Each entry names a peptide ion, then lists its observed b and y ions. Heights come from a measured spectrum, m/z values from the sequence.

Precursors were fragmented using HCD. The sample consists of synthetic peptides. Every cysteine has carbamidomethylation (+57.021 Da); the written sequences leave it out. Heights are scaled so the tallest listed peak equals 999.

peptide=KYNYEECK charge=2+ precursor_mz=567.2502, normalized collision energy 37
147.11	246	y1
292.17	92	b2
307.14	999	y2
406.21	46	b3
436.19	292	y3
565.23	261	y4
569.27	46	b4
698.31	77	b5
728.29	307	y5
827.36	61	b6
842.33	430	y6
987.39	46	b7
1005.40	415	y7

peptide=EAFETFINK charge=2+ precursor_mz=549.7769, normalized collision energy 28
147.11	100	y1
201.09	260	b2
261.16	519	y2
348.16	60	b3
374.24	250	y3
449.74	170	y7^2
477.20	10	b4
521.31	410	y4
578.25	20	b5
622.36	999	y5
751.40	679	y6
898.47	539	y7
969.50	60	y8

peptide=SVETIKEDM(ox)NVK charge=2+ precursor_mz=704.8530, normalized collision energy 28
147.11	330	y1
187.11	569	b2
246.18	140	y2
316.15	260	b3
360.22	60	y3
417.20	480	b4
496.76	90	y8^2
507.26	350	y4
525.24	40	b9^2
530.28	130	b5
547.28	579	y9^2
582.27	100	b10^2
611.80	999	y10^2
622.29	210	y5
631.80	70	b11^2
658.38	20	b6
661.34	110	y11^2
751.33	559	y6
787.42	110	b7
879.42	949	y7
902.45	270	b8
992.51	240	y8
1049.48	80	b9
1093.56	250	y9
1163.52	140	b10
1222.60	220	y10
1262.59	130	b11

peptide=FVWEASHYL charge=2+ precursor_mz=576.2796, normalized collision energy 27
132.10	70	y1
247.14	300	b2
295.17	30	y2
432.22	110	y3
433.22	70	b3
453.21	170	y7^2
519.26	90	y4
590.29	250	y5
719.34	280	y6
720.34	60	b6
857.39	20	b7
905.42	999	y7
1004.48	60	y8

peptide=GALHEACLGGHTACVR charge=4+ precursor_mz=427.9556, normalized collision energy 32
129.07	180	b2
175.12	140	y1
274.19	60	y2
290.15	30	b6^2
370.16	30	b7^2
372.18	340	y6^2
379.21	90	b4
400.70	100	y7^2
401.19	60	y11^3
429.21	679	y8^2
434.22	180	y3
485.75	350	y9^2
489.89	210	y13^3
505.26	490	y4
508.25	170	b5
527.59	50	y14^3
565.76	100	y10^2
579.29	240	b6
601.28	100	y11^2
606.30	999	y5
665.80	110	y12^2
739.32	170	b7
743.36	100	y6
800.38	110	y7
857.40	320	y8
970.49	60	y9

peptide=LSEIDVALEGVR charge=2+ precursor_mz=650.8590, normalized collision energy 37
175.12	170	y1
201.12	190	b2
274.19	10	y2
330.17	180	b3
331.21	310	y3
460.25	150	y4
558.28	20	b5
573.34	270	y5
644.37	689	y6
743.44	589	y7
858.47	999	y8
971.55	430	y9
1100.59	220	y10
1187.63	230	y11

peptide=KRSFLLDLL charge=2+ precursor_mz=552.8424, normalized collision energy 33
132.10	110	y1
245.19	160	y2
285.20	20	b2
316.70	40	b5^2
360.21	40	y3
373.24	60	b6^2
430.75	609	b7^2
473.30	200	y4
487.30	130	b8^2
519.30	30	b4
632.39	180	b5
745.47	260	b6
860.50	999	b7
973.58	160	b8

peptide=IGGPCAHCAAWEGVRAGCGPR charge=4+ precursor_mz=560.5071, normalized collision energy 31
171.11	80	b2
175.12	10	y1
228.13	20	b3
465.24	100	y9^2
529.76	50	y10^2
561.92	40	y15^3
585.60	20	y16^3
622.80	70	y11^2
638.95	40	y17^3
658.32	60	y12^2
671.30	170	y18^3
690.31	280	y19^3
693.84	80	y13^2
709.31	999	y20^3
773.85	190	y14^2
842.38	190	y15^2
877.90	90	y16^2
957.92	40	y17^2

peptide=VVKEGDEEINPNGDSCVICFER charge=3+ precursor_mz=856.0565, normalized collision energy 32
175.12	360	y1
199.14	120	b2
304.16	140	y2
443.71	70	b8^2
451.23	210	y3
456.28	120	b4
611.26	999	y4
628.33	110	b6
724.34	989	y5
727.31	290	y12^2
757.37	110	b7
823.41	509	y6
886.42	420	b8
983.44	390	y7
999.50	240	b9
1070.48	609	y8
1113.54	340	b10
1185.50	170	y9
1242.52	579	y10
1356.57	220	y11
1453.62	390	y12

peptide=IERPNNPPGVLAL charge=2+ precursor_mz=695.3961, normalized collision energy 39
132.10	290	y1
203.14	350	y2
243.13	50	b2
316.22	30	y3
362.69	190	b6^2
399.24	240	b3
411.22	160	b7^2
459.74	40	b8^2
488.25	210	b9^2
496.29	10	b4
537.79	110	b10^2
569.37	30	y6
610.33	110	b5
629.85	20	b12^2
666.42	130	y7
724.37	999	b6
821.43	60	b7
975.50	529	b9
1074.57	460	b10
1147.66	10	y11
1187.65	60	b11
1258.69	20	b12

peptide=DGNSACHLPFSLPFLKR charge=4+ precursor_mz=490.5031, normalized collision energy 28
173.06	160	b2
175.12	70	y1
287.10	80	b3
303.21	40	y2
330.71	649	y5^2
368.89	170	y9^3
371.63	30	b7^2
374.13	20	b4
387.26	60	y6^2
416.30	100	y3
428.17	30	b8^2
430.77	60	y7^2
504.31	100	y8^2
505.61	160	y12^3
529.29	70	y13^3
550.23	30	b10^2
552.83	549	y9^2
558.30	170	y14^3
563.37	150	y4
596.32	60	y15^3
609.37	80	y10^2
615.33	70	y16^3
660.42	999	y5
677.90	50	y11^2
773.50	30	y6
793.44	30	y13^2
836.95	30	y14^2
855.34	40	b8
860.54	150	y7
1007.60	50	y8
1104.66	50	y9

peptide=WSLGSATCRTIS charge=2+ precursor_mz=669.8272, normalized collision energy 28
106.05	40	y1
219.13	70	y2
274.12	440	b2
387.20	40	b3
444.22	40	b4
476.28	40	y4
533.27	170	y10^2
560.76	160	b10^2
617.31	120	b11^2
636.31	150	y5
737.36	360	y6
808.40	340	y7
895.43	290	y8
952.45	999	y9
1019.47	40	b9
1065.54	679	y10
1120.52	80	b10
1152.57	420	y11

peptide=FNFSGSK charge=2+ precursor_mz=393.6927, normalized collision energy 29
147.11	220	y1
234.14	210	y2
262.12	460	b2
291.17	519	y3
378.20	709	y4
525.27	999	y5
639.31	809	y6

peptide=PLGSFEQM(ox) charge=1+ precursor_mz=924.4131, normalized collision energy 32
166.05	480	y1
211.14	480	b2
268.17	629	b3
294.11	709	y2
355.20	899	b4
423.15	120	y3
502.27	440	b5
570.22	210	y4
631.31	999	b6
657.25	60	y5
759.37	559	b7
827.36	110	y7